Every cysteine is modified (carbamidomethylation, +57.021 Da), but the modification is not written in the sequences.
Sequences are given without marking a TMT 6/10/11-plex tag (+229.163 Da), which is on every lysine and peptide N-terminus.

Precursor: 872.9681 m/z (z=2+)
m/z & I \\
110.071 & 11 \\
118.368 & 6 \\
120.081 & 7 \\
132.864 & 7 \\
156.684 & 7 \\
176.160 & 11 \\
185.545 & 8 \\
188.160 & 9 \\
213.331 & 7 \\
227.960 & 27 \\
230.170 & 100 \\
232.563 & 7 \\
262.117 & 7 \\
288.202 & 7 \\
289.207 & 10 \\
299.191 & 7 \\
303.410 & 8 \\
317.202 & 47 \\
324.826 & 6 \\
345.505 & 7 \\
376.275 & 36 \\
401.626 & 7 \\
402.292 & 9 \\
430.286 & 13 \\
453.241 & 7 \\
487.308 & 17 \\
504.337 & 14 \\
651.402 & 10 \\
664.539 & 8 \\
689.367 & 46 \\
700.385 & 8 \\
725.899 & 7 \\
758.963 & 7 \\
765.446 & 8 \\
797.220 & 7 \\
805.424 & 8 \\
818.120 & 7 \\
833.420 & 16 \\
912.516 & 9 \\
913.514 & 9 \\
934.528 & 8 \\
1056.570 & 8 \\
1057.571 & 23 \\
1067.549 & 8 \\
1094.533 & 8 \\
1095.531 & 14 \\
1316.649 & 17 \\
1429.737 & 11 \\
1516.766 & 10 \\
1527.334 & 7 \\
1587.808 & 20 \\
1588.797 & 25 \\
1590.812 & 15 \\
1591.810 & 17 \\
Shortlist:
- SIGSDGSFNFQK, 0.99
Chemical formula: C72[13C]8H123N17[15N]2O24
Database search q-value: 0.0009
Protein's organism: Drosophila melanogaster
Observed mass: 1743.922 Da
Residues whose order the peaks leave open: S4-D5, G6-S7
Annotated peaks:
376.28  y(1)
504.34  y(2)
651.40  y(3)
765.45  y(4)
912.52  y(5)
1056.57  y(7)
317.20  b(1)
430.29  b(2)
487.31  b(3)
689.37  b(5)
833.42  b(7)
1094.53  b(9)
289.21  a(1)
402.29  a(2)
805.42  a(7)
120.08  F immonium
230.17  whole tag
913.51  y(5) isotope

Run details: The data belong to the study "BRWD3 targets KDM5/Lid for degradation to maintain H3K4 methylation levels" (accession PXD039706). The origin of the sample is Drosophila melanogaster. Digestion of the proteins employed trypsin. The peptide ions were fragmented by HCD; the mass spectrometer was Orbitrap Fusion.